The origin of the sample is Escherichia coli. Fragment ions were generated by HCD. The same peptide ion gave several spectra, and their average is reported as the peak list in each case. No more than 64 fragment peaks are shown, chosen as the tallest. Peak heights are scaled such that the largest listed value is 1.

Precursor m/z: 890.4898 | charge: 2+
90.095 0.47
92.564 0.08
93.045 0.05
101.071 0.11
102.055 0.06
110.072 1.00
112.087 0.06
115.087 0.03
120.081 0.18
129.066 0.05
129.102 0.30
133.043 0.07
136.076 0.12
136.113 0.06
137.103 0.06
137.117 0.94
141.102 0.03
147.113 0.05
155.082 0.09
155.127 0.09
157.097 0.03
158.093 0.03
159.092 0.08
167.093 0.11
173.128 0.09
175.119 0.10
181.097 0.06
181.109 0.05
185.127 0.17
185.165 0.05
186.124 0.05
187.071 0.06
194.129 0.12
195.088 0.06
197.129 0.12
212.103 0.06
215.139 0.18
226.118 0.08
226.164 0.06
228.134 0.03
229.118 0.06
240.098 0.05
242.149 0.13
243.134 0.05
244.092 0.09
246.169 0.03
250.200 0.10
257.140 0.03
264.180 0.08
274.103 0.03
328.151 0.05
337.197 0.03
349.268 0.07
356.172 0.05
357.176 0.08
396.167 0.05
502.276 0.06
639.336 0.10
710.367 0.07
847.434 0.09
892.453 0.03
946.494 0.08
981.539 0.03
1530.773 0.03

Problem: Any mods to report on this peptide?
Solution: Yes, report a heavy SILAC label on K2 and a heavy SILAC label on K15.

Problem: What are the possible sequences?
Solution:
1. IK(+8.01)VEDQLVHAHFEAK(+8.01) (secure, 99%)

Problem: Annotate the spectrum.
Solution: 101.071 -> imm Q, 102.055 -> imm E, 110.072 -> imm H, 120.081 -> imm F, 137.117 -> y1-H2O, 155.127 -> y1, 226.164 -> y2, 250.200 -> b2, 337.197 -> y3-H2O, 349.268 -> b3, 356.172 -> internal AHF, 357.176 -> internal DQL, 502.276 -> y4, 639.336 -> y5, 710.367 -> y6, 847.434 -> y7, 946.494 -> y8, 1530.773 -> y13

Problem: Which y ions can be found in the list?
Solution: y1, y2, y4, y5, y6, y7, y8 and y13.

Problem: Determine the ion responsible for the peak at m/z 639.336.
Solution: The m/z 639.336 peak is y5, meaning the last 5 residues (HFEAK), charge 1+.

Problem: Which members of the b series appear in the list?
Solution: b2 and b3.